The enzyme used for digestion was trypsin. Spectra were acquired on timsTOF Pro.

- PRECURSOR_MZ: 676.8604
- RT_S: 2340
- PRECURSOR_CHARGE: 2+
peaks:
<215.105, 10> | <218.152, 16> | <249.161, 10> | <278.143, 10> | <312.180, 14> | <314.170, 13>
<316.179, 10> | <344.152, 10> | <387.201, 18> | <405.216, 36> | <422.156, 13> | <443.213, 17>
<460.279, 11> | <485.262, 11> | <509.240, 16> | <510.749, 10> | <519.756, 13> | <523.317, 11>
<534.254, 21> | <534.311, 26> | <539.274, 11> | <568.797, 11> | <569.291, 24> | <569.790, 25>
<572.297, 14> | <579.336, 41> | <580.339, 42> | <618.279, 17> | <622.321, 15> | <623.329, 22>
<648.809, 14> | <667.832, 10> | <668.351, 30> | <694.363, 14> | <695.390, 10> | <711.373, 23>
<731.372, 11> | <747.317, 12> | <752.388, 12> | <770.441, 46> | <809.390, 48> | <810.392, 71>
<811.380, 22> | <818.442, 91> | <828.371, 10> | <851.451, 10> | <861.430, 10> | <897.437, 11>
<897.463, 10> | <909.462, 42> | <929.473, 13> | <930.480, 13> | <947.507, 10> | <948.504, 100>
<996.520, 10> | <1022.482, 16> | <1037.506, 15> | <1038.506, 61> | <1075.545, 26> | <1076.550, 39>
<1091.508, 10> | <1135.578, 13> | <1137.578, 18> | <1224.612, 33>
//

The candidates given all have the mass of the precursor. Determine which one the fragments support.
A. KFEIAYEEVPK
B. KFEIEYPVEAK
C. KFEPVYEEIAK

Candidate C.

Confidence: confident, 99%
Labelled peaks: y2 218.152; y4 460.279; y6 752.388; y7 851.451; y8 948.504; y9^2 539.274; y10 1224.612; b3 405.216; b8 1022.482; b9 1135.578; y5-NH3 572.297; y8-H2O 930.480; b3-H2O 387.201; precursor-NH3^2 668.351; int(EIA) 314.170; int(YEE) 422.156; int(EEIA) 443.213; int(PVYEE) 618.279